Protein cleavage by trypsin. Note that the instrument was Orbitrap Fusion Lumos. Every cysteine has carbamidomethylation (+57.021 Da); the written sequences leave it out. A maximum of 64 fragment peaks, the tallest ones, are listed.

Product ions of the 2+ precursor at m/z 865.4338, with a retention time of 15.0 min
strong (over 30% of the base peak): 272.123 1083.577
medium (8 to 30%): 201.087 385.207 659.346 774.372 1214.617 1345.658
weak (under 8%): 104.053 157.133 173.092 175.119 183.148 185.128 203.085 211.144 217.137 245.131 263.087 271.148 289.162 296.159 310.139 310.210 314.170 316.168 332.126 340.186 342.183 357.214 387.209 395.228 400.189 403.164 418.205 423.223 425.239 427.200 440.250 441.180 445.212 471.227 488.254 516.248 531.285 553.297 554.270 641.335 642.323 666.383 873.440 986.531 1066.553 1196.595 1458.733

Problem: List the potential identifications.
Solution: AEALMMPLVDQLENR
Confidence: 99%

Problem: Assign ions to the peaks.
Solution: 104.053 imm(M), 157.133 AL-CO internal, 173.092 a2, 175.119 y1, 183.148 PL-CO internal, 185.128 AL internal, 201.087 b2, 211.144 PL internal, 217.137 LM-CO internal, 245.131 LM internal, 263.087 MM internal, 271.148 y2-H2O, 272.123 b3, 289.162 y2, 296.159 EAL-H2O internal, 310.210 PLV internal, 314.170 EAL internal, 316.168 ALM internal, 342.183 MPL internal, 357.214 a4, 385.207 b4, 400.189 y3-H2O, 418.205 y3, 425.239 PLVD internal, 445.212 EALM internal, 488.254 a5, 516.248 b5, 531.285 y4, 553.297 PLVDQ internal, 641.335 y5-H2O, 642.323 y5-NH3, 659.346 y5, 666.383 PLVDQL internal, 774.372 y6, 873.440 y7, 986.531 y8, 1066.553 y9-NH3, 1083.577 y9, 1214.617 y10, 1345.658 y11, 1458.733 y12

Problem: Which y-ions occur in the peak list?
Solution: y1, y2, y3, y4, y5, y6, y7, y8, y9, y10, y11 and y12.

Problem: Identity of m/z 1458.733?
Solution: It is y12 at m/z 1458.733: the last 12 residues (LMMPLVDQLENR), charge 1+.